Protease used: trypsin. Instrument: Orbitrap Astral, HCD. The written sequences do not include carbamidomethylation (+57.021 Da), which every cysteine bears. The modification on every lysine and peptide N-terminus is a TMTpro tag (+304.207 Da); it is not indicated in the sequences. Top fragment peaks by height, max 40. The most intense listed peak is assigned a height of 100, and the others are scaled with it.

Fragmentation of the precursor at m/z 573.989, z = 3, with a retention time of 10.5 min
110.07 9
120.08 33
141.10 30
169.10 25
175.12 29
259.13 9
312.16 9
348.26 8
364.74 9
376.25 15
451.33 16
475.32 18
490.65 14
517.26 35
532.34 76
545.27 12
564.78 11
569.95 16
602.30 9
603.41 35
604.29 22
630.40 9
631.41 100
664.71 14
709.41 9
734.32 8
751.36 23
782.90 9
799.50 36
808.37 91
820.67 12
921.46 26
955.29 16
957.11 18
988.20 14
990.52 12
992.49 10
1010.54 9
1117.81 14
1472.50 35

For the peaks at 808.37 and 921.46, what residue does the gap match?
The two peaks differ by 113.09; this matches leucine or isoleucine (L/I), residue mass 113.08.

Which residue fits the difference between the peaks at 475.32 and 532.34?
The gap amounts to 57.02; the matching residue is glycine (G) at residue mass 57.02.

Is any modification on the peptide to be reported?
No modifications to list.

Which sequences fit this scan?
* AVGVPALGFSPMNR, confident

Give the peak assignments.
120.08 = F immonium, 141.10 = internal PA-CO, 169.10 = internal PA, 175.12 = y1, 259.13 = y4(2+), 348.26 = a1, 376.25 = b1, 475.32 = b2, 517.26 = y4, 532.34 = b3, 545.27 = y10(2+), 603.41 = a4, 604.29 = y5, 631.41 = b4, 734.32 = y6-NH3, 751.36 = y6, 799.50 = b6, 808.37 = y7, 921.46 = y8, 992.49 = y9

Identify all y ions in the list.
y1, y4, y5, y6, y7, y8, y9 and y10.

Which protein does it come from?
Aminoacylase-1 (ACY1, Q03154), residues 354 to 367.

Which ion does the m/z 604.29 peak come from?
The peak at m/z 604.29 comes from y5, that is, the last 5 residues (SPMNR), charge 1+.

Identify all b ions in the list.
b1, b2, b3, b4 and b6.